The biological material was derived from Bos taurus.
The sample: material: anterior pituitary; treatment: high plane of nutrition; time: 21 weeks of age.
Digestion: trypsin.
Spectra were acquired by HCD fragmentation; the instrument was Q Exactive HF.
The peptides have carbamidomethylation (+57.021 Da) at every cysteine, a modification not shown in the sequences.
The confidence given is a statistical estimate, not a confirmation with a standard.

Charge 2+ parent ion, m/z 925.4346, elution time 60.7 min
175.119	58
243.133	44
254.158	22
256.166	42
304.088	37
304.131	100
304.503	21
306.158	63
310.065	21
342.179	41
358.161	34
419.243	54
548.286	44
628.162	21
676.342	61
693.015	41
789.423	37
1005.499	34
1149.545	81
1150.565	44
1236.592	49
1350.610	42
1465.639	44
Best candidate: AALEDNSGSSELQEIMR, probability 0.99
Mods: none; Calculated monoisotopic mass: 1848.8524 Da; Matched intensity: 66%; Protein's organism: Bos taurus; Residues the ladder does not order: A1-L3, G8-S9, S10-E11
Marked peaks: y1 (175.119) | int. LE (243.133) | b3 (256.166) | y2 (306.158) | int. LED (358.161) | y3 (419.243) | y4 (548.286) | y5 (676.342) | y6 (789.423) | y8 (1005.499) | y10 (1149.545) | y11 (1236.592) | y12 (1350.610) | y13 (1465.639)